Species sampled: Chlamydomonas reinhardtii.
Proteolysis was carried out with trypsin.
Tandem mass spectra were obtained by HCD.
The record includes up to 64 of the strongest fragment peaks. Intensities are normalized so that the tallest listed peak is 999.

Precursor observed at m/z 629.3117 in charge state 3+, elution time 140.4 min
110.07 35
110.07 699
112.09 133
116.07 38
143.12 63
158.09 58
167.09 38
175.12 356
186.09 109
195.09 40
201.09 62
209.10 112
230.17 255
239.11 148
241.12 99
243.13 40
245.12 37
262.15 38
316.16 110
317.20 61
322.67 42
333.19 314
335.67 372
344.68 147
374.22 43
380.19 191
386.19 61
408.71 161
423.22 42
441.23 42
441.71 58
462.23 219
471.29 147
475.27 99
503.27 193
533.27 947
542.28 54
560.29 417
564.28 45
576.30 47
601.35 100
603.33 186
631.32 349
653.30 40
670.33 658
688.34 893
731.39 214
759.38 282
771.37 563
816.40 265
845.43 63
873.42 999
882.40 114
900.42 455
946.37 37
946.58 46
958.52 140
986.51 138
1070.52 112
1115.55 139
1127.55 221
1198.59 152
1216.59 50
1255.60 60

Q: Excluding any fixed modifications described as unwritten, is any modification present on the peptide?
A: Yes, it has a TMT 6/10/11-plex tag on the N-terminus.

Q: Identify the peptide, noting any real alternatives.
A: [+229.1629]-SGEGAGAGGLETHAEASR (confidence 99%)

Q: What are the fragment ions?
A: 110.07 [imm H]; 112.09 [imm R-NH3]; 158.09 [y1-NH3]; 175.12 [y1]; 186.09 [internal-GAG]; 201.09 [internal-AE]; 209.10 [internal-HA]; 230.17 [tag ion]; 239.11 [internal-TH]; 243.13 [internal-LE]; 245.12 [y2-NH3]; 262.15 [y2]; 316.16 [y3-NH3]; 317.20 [b1]; 333.19 [y3]; 335.67 [y6(2+)]; 374.22 [b2]; 386.19 [y7(2+)]; 441.71 [y8-H2O(2+)]; 462.23 [y4]; 475.27 [a3]; 503.27 [b3]; 533.27 [y5]; 542.28 [b4-H2O]; 560.29 [b4]; 564.28 [y11(2+)]; 603.33 [a5]; 631.32 [b5]; 653.30 [y6-NH3]; 670.33 [y6]; 688.34 [b6]; 731.39 [a7]; 759.38 [b7]; 771.37 [y7]; 816.40 [b8]; 845.43 [a9]; 873.42 [b9]; 882.40 [y8-H2O]; 900.42 [y8]; 958.52 [a10]; 986.51 [b10]; 1070.52 [y10]; 1115.55 [b11]; 1127.55 [y11]; 1198.59 [y12]; 1216.59 [b12]; 1255.60 [y13]